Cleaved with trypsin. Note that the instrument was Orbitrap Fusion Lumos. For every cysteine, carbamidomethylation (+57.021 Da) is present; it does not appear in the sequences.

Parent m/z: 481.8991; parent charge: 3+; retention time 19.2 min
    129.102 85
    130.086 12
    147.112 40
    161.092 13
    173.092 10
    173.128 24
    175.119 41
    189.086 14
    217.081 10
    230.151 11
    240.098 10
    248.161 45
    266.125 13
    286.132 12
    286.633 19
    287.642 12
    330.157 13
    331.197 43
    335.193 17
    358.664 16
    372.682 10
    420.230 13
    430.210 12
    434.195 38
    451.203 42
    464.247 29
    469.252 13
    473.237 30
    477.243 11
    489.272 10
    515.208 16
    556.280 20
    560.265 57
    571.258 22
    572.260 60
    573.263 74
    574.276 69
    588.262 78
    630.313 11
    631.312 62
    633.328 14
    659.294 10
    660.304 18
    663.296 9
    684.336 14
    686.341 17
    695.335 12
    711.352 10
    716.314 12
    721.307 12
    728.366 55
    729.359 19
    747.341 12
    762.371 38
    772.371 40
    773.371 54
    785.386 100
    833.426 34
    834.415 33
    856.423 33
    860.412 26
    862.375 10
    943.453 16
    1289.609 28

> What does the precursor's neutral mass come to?
Mass (neutral) 1442.675 Da, computed as (m/z − 1.00728) × 3.

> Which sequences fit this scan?
* HQGQHAGPGPSSQR | near certain

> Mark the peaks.
y1: 175.119
b2: 266.125
b6++: 330.157
b7++: 358.664
b4: 451.203
y4: 477.243
y5-H2O: 556.280
a5: 560.265
b12++: 571.258
b5: 588.262
y6: 631.312
b6: 659.294
b7: 716.314
y7: 728.366
y8: 785.386
y9: 856.423
y13-NH3: 1289.609

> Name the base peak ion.
m/z: 785.386 | Ion: y8 | Description: the last 8 residues (GPGPSSQR), charge 1+

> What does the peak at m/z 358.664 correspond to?
m/z 358.664 is labelled b7++, which refers to the first 7 residues (HQGQHAG), charge 2+.

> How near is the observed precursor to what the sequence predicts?
m/z (calc) = 481.8994; error = -0.6 ppm.